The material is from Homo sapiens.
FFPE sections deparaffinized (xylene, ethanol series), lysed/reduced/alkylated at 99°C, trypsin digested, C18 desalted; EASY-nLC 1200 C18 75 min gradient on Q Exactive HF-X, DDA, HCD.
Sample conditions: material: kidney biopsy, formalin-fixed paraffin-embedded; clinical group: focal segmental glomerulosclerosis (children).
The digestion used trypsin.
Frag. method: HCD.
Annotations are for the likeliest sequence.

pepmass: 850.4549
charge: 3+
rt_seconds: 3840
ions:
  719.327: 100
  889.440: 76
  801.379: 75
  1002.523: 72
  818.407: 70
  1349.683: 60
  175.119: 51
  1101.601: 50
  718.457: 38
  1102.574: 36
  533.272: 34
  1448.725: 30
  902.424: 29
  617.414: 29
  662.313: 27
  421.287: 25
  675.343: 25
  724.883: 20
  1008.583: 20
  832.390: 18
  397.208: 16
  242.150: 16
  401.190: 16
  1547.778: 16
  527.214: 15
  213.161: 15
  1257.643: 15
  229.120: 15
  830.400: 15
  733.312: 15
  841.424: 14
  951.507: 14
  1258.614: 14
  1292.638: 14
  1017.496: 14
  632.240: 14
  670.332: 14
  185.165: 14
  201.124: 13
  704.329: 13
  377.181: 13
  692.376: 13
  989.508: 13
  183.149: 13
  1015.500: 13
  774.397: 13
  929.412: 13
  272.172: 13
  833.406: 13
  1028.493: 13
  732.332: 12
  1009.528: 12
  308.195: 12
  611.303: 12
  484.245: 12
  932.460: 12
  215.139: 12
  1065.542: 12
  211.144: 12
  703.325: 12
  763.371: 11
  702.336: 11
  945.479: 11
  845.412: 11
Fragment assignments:
175.119	y1 +R
377.181	y3 +SD
533.272	y5 +GV
662.313	y6 +E
719.327	y7 +G
818.407	y8 +V
889.440	y9 +A
1002.523	y10 +I
1101.601	y11 +V
211.144	b2 +LP
308.195	b3 +P
421.287	b4 +L
718.457	b7 +PVT
1292.638	b13
1349.683	b14 +G
1448.725	b15 +V
801.379	y8-17
401.190	y8-17^2+
183.149	a2
185.165	VI-28 internal
201.124	VT internal
213.161	VI internal
Sequence: LPPLPVTP[+15.9949]GM[+15.9949]EGAGVVIAVGEGVSDR
Confidence: 0.65